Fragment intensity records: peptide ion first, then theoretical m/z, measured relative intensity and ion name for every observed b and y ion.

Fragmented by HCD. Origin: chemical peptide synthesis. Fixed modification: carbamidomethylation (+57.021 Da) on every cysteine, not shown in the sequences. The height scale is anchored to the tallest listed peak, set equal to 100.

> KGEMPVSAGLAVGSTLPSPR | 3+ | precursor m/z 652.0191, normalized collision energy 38
[175.119,14] <y1+>
[186.124,5] <b2+>
[228.632,3] <y4++>
[272.172,10] <y2+>
[359.204,3] <y3+>
[365.184,3] <b7++>
[400.702,2] <b8++>
[429.213,11] <b9++>
[446.207,13] <b4+>
[456.257,78] <y4+>
[457.259,13] <y9++>
[485.755,4] <b10++>
[521.273,2] <b11++>
[569.341,18] <y5+>
[642.328,13] <b6+>
[670.388,16] <y6+>
[729.360,13] <b7+>
[757.420,26] <y7+>
[814.442,100] <y8+>
[857.419,75] <b9+>
[913.510,27] <y9+>
[970.503,25] <b10+>
[984.547,11] <y10+>
[1041.540,38] <b11+>
[1140.608,3] <b12+>

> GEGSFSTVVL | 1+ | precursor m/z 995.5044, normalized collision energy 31
[187.071,47] <b2+>
[231.170,36] <y2+>
[244.093,74] <b3+>
[331.125,40] <b4+>
[478.193,100] <b5+>
[565.225,57] <b6+>
[666.273,45] <b7+>
[765.341,47] <b8+>

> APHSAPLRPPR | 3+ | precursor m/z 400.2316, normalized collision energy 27
[169.097,8] <b2+>
[175.119,2] <y1+>
[306.156,3] <b3+>
[368.235,5] <y6++>
[369.224,8] <y3+>
[403.753,12] <y7++>
[447.269,100] <y8++>
[515.799,88] <y9++>
[564.325,10] <y10++>

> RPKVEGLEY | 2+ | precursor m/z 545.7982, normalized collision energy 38
[182.081,100] <y1+>
[254.161,37] <b2+>
[305.687,3] <b5++>
[311.124,5] <y2+>
[334.198,9] <b6++>
[382.256,22] <b3+>
[390.740,10] <b7++>
[455.261,11] <b8++>
[481.325,22] <b4+>
[610.367,48] <b5+>
[667.389,72] <b6+>
[780.473,70] <b7+>
[909.515,55] <b8+>

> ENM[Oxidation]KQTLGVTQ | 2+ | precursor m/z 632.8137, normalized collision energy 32
[147.076,59] <y1+>
[244.093,3] <b2+>
[248.124,100] <y2+>
[391.128,3] <b3+>
[517.298,3] <y5+>
[647.282,4] <b5+>
[748.329,3] <b6+>
[861.413,5] <b7+>
[918.435,8] <b8+>
[1017.503,5] <b9+>

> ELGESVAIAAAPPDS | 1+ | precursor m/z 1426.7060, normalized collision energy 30
[243.134,2] <b2+>
[300.155,5] <b3+>
[318.130,15] <y3+>
[415.182,100] <y4+>
[429.198,5] <b4+>
[486.219,4] <y5+>
[516.230,2] <b5+>
[615.298,4] <b6+>
[686.336,14] <b7+>
[799.420,6] <b8+>
[870.457,7] <b9+>
[941.494,6] <b10+>
[1012.531,3] <b11+>

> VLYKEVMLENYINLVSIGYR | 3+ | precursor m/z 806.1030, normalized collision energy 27
[175.119,5] <y1+>
[213.160,16] <b2+>
[338.182,5] <y2+>
[395.204,29] <y3+>
[508.288,13] <y4+>
[553.302,5] <b9++>
[595.320,63] <y5+>
[610.323,24] <b10++>
[633.361,5] <b5+>
[691.855,32] <b11++>
[694.388,63] <y6+>
[732.429,13] <b6+>
[748.397,5] <b12++>
[777.420,24] <y13++>
[805.418,100] <b13++>
[807.472,21] <y7+>
[861.960,21] <b14++>
[863.470,16] <b7+>
[921.515,95] <y8+>
[976.554,18] <b8+>
[1034.599,42] <y9+>
[1105.596,16] <b9+>
[1197.663,5] <y10+>
[1219.639,26] <b10+>
[1311.706,5] <y11+>
[1382.702,13] <b11+>